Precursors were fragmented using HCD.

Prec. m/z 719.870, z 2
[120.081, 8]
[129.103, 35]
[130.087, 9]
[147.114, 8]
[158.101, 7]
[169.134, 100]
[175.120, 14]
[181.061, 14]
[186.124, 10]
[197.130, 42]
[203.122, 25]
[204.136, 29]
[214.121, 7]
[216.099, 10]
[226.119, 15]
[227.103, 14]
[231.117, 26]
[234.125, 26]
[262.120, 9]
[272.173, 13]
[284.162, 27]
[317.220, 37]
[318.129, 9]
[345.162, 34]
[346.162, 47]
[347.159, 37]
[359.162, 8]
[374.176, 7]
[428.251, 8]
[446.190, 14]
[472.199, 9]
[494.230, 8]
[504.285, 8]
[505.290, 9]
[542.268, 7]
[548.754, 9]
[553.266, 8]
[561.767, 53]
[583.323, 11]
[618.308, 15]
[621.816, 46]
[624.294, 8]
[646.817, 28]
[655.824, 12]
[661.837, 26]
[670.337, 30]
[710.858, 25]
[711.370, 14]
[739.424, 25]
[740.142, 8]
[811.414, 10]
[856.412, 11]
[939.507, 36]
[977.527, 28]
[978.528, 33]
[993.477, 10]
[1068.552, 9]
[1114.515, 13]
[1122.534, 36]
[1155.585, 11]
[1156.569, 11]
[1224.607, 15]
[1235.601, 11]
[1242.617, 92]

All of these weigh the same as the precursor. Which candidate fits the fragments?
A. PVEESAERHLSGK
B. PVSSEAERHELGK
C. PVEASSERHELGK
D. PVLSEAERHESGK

Answer: B
The counts of b and y ions that match are 8 for A, 19 for B, 15 for C and 8 for D.

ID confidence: confident, 99%
Fragment annotation: 169.13 is a2, 1242.62 is y11, 561.77 is b10++, 621.82 is y11++, 197.13 is b2, 317.22 is y3, 1122.53 is b10, 939.51 is y8, 129.10 is y1-H2O, 204.14 is y2, 646.82 is b12++, 284.16 is b3, 739.42 is y6, 1224.61 is y11-H2O, 618.31 is b11++, 856.41 is b8, 1155.59 is y10, 583.32 is y5, 1235.60 is b11, 993.48 is b9, 186.12 is y2-H2O, 130.09 is y1-NH3, 1068.55 is y9, 553.27 is b6-H2O, 147.11 is y1, 428.25 is y4-H2O